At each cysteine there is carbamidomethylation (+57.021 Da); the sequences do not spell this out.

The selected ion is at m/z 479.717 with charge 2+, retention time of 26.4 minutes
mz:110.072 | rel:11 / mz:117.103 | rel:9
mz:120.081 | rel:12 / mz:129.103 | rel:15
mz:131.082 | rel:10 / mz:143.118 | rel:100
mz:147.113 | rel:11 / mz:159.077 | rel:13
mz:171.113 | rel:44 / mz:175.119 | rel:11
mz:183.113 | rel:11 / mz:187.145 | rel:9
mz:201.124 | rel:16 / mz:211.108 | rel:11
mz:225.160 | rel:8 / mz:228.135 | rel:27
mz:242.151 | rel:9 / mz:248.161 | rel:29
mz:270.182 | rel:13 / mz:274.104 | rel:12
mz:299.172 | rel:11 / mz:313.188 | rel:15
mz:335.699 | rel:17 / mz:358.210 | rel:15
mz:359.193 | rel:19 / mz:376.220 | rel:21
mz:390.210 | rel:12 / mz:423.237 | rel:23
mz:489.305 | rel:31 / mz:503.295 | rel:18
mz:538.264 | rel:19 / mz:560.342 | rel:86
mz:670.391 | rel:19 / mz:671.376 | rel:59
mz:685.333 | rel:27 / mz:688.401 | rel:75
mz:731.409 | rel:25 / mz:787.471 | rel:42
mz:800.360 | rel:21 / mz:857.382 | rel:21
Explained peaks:
  685.333 y5
  423.237 y3
  857.382 y7
  800.360 y6
  538.264 y4
  159.077 b2
  120.081 imm(F)
  274.104 b3
  175.119 y1
  131.082 a2
Rank 1: TGDFDTFR [99%]
Modifications: none
Molecular formula: C42H59N11O15
Backbone bonds with an ion: 6 of 7
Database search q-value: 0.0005
Precursor neutral mass: 957.419 Da
Residues whose order the peaks leave open: T6-F7

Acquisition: The digest was prepared with trypsin. How were the spectra acquired? On Orbitrap Fusion Lumos, using HCD.